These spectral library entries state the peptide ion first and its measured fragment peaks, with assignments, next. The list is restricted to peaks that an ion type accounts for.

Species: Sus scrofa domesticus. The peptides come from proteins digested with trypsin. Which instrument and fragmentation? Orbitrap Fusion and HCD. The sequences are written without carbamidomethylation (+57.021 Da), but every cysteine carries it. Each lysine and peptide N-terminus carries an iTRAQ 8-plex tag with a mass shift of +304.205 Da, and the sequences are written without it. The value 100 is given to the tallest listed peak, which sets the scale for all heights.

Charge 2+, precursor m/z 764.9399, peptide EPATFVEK
(434.250 100) <b1>, (451.314 50) <y1>, (305.207 27) <tag ion>, (1095.629 26) <y7>, (580.358 16) <y2>
(406.257 13) <a1>, (679.428 10) <y3>, (850.458 7) <b5>, (602.339 6) <b3>, (685.375 6) <b4-H2O>
(703.385 5) <b4>, (826.476 5) <y4>, (927.526 5) <y5>, (1078.568 5) <b7>, (562.341 5) <y2-H2O>
(949.521 5) <b6>, (531.298 4) <b2>, (516.277 4) <internal PATFV>, (998.569 4) <y6>
Est. probability: 0.99

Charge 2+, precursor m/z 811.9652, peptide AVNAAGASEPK
(376.244 100) <b1>, (548.367 88) <y2>, (589.358 36) <b3>, (660.395 35) <b4>, (475.312 34) <b2>
(731.432 26) <b5>, (451.313 20) <y1>, (1075.561 20) <b9>, (859.489 17) <b7>, (788.452 13) <b6>
(1148.628 12) <y9>, (348.249 12) <a1>, (892.503 11) <y6>, (447.318 10) <a2>, (632.397 9) <a4>
(946.521 9) <b8>, (764.438 9) <y4>, (963.546 8) <y7>, (659.395 8) <y3-H2O>, (1057.560 7) <b9-H2O>
(928.505 7) <b8-H2O>, (1034.564 6) <y8>, (561.365 5) <a3>
Est. probability: 0.99